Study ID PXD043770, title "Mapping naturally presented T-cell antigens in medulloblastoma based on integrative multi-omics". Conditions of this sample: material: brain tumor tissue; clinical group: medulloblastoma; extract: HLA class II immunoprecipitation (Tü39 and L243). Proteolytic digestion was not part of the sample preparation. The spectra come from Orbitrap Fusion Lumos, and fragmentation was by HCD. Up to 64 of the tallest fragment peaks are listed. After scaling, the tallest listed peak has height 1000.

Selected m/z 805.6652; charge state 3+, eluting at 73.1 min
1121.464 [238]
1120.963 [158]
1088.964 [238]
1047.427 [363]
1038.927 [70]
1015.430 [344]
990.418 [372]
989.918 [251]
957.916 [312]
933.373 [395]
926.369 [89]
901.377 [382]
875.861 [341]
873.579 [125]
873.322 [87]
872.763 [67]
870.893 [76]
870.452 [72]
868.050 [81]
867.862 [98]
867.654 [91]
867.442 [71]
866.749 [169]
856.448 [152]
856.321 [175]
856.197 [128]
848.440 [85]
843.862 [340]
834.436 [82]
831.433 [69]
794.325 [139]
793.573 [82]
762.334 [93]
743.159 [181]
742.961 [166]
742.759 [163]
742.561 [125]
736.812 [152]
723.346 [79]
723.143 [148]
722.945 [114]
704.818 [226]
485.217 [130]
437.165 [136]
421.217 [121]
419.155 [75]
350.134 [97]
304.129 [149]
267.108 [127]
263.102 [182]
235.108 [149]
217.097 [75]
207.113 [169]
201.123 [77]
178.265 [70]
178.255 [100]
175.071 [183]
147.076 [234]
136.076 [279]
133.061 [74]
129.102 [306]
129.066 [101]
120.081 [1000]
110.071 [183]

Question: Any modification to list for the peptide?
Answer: Yes, oxidation on M17.

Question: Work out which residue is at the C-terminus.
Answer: Y = tyrosine.

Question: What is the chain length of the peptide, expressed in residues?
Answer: Its length is 18 residues.

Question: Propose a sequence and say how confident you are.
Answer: SSFDLDYDFQRDYYDRM(ox)Y
Chance of being right: 99%

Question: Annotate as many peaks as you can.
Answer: 120.081 imm F; 136.076 imm Y; 147.076 a2; 175.071 b2; 304.129 b3-H2O; 350.134 internal SFD; 419.155 b4-H2O; 421.217 y3-CH4SO; 437.165 b4; 485.217 y3; 704.818 y10-CH4SO++; 736.812 y10++; 762.334 y11-CH4SO++; 794.325 y11++; 843.862 y12-CH4SO++; 875.861 y12++; 901.377 y13-CH4SO++; 926.369 y6; 933.373 y13++; 957.916 y14-CH4SO++; 989.918 y14++; 990.418 y14++ isotope; 1015.430 y15-CH4SO++; 1047.427 y15++; 1088.964 y16-CH4SO++; 1120.963 y16++; 1121.464 y16++ isotope

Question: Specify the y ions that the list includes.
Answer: y3, y6, y10, y11, y12, y13, y14, y15 and y16.

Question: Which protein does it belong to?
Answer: Heterogeneous nuclear ribonucleoproteins C1/C2 (HNRNPC, P07910), residues 120 to 137.